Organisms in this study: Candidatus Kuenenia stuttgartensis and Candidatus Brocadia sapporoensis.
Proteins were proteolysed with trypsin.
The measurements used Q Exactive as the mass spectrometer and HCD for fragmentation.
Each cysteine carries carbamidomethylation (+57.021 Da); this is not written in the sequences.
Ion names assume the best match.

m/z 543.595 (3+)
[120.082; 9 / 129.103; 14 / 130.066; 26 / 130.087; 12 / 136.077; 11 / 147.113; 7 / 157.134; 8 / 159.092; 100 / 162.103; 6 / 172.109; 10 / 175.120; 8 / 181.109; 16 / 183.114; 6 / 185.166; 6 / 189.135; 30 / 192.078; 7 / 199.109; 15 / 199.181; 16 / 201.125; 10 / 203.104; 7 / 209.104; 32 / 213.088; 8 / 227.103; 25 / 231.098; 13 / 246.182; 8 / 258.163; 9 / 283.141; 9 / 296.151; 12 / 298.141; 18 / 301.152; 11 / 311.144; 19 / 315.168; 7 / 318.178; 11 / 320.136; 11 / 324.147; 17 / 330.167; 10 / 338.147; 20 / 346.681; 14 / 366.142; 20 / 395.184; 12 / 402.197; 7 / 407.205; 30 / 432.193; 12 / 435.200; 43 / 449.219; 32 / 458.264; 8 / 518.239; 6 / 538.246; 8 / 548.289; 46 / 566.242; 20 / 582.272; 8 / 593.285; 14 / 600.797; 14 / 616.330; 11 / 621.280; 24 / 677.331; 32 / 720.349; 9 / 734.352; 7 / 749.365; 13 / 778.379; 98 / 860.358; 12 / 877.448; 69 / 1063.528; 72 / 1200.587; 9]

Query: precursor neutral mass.
The expression (m/z − 1.00728) × 3 evaluates to 1627.763 Da.

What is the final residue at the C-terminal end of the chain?
The residue is arginine (R).

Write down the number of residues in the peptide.
13 residues in total.

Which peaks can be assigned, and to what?
159.092 W immonium
1063.528 y8
877.448 y7
435.200 y3
621.280 int. PEAHW
566.242 b5
338.147 int. EAH
298.141 int. PEA
600.797 y9++
749.365 y12++
395.184 int. AHW
320.136 int. EAH-H2O
330.167 int. TEV
1200.587 y9
175.120 y1
538.246 a5

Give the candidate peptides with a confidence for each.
{"MPEAHWLTEVMER": "99%"}